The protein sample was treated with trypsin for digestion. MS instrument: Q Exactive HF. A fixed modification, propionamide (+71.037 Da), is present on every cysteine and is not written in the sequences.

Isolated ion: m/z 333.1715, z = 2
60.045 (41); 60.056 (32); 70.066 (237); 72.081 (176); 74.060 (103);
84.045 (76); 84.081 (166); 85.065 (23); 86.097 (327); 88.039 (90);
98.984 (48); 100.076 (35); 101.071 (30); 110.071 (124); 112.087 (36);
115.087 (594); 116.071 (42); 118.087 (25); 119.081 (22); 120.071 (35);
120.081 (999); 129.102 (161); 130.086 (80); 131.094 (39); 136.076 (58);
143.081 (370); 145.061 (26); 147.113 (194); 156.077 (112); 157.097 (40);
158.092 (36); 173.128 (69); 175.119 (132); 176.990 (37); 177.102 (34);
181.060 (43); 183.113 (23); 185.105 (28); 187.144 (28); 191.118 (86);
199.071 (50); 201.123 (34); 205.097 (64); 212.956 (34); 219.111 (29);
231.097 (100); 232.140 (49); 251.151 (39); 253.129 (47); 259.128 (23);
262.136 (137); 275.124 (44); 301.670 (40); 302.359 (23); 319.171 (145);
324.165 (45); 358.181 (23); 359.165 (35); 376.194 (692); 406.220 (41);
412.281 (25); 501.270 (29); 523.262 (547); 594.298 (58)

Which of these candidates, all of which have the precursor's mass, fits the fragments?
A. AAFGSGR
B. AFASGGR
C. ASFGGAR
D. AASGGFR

Answer: A

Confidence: very strong
Ions assigned: [(60.045, "S immonium"), (112.087, "R-NH3 immonium"), (115.087, "a2"), (120.081, "F immonium"), (143.081, "b2"), (145.061, "internal GS"), (158.092, "y1-NH3"), (175.119, "y1"), (177.102, "internal FG-CO"), (191.118, "internal AF-CO"), (205.097, "internal FG"), (219.111, "internal AF"), (232.140, "y2"), (253.129, "y5-H2O++"), (262.136, "y5++"), (319.171, "y3"), (324.165, "parent-H2O++"), (358.181, "y4-H2O"), (359.165, "y4-NH3"), (376.194, "y4"), (523.262, "y5"), (594.298, "y6")]